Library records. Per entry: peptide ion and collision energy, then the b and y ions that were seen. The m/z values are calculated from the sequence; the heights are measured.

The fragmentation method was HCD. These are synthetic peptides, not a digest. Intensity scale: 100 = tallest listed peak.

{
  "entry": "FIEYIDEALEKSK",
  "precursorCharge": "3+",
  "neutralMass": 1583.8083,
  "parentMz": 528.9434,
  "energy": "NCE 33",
  "mz": [147.113,234.145,261.160,302.687,338.205,362.240,390.202,402.727,460.240,491.282,516.782,553.266,598.314,604.366,662.835,666.350,675.404,719.377,781.377,804.446,910.419,919.473,1032.557,1195.620,1324.663],
  "height": [9,25,44,7,6,31,18,6,17,38,26,9,34,44,45,3,46,11,4,36,2,100,46,9,2],
  "ion": ["y1","y2","b2","y5(2+)","y6(2+)","y3","b3","y7(2+)","y8(2+)","y4","y9(2+)","b4","y10(2+)","y5","y11(2+)","b5","y6","y12(2+)","b6","y7","b7","y8","y9","y10","y11"]
}

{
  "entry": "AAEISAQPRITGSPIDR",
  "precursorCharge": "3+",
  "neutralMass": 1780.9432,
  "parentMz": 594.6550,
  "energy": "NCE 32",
  "mz": [143.081,175.119,250.645,272.124,385.208,500.283,556.315,587.315,620.344,644.336,655.862,690.367,699.378,745.384,746.910,755.920,820.442,855.960,858.468],
  "height": [22,9,1,19,2,2,26,1,11,2,19,3,100,2,2,56,43,5,1],
  "ion": ["b2","y1","y4(2+)","b3","b4","y4","y10(2+)","y5","y11(2+)","y6","y12(2+)","b14(2+)","y13(2+)","y7","b15(2+)","y14(2+)","y15(2+)","y16(2+)","y8"]
}

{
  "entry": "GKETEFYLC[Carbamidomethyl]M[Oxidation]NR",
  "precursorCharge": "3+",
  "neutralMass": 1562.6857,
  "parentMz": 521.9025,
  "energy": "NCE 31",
  "mz": [175.119,186.124,289.162,298.618,315.166,355.160,416.214,428.198,436.197,436.691,510.225,545.257,596.228,692.325,709.312,855.388,872.375,968.472,1019.444],
  "height": [5,6,8,14,4,14,4,2,21,3,1,12,100,34,55,29,10,3,1],
  "ion": ["y1","b2","y2","y4(2+)","b3","y5(2+)","b4","b7(2+)","y3","y6(2+)","y7(2+)","b5","y4","b6","y5","b7","y6","b8","y7"]
}